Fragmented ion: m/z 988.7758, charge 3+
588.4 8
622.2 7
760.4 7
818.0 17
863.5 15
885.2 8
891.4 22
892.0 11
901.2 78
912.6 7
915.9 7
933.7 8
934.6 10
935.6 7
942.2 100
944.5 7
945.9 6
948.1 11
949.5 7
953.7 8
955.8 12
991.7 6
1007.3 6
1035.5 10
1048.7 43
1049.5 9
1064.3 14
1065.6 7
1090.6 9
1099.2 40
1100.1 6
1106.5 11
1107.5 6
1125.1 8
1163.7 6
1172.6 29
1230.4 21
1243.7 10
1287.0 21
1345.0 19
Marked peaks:
588.4,y(6)
863.5,y(8) +FQ
934.6,y(9) +A
1035.5,y(10) +T
1106.5,y(11) +A
1243.7,y(12) +H
760.4,y(14)++ +YL
818.0,y(15)++ +D
891.4,y(16)++ +F
942.2,y(17)++ +T
991.7,y(18)++ +V
1048.7,y(19)++ +N
1099.2,y(20)++ +T
1172.6,y(21)++ +M(ox)
1230.4,y(22)++ +D
1287.0,y(23)++ +N
1345.0,y(24)++ +D
945.9,y(25)+++ +M(ox)
1125.1,b(19)++
1163.7,y(21)-H2O++
1064.3,b(9)-H2O
935.6,y(9) 13C
1107.5,y(11) 13C
Sequence: EM(ox)DNDM(ox)TNVTFDYLHATAFQGTALAR (confident, 99%)
Modified residues: oxidation on M2 and oxidation on M6
Chemical formula: C126H190N34O45S2
Error: -0.3 ppm
Matched intensity: 68%
Backbone bonds with an ion: 19 of 25
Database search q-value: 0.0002
Residues the ladder does not order: Y13-L14, G21-R26

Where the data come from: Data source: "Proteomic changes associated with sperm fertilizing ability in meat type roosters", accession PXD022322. Sample origin: Gallus gallus. Conditions of this sample: material: spermatozoa. enzyme=trypsin. Run on LTQ Orbitrap Velos. Fragments were measured at unit resolution, so match them within 0.5 m/z.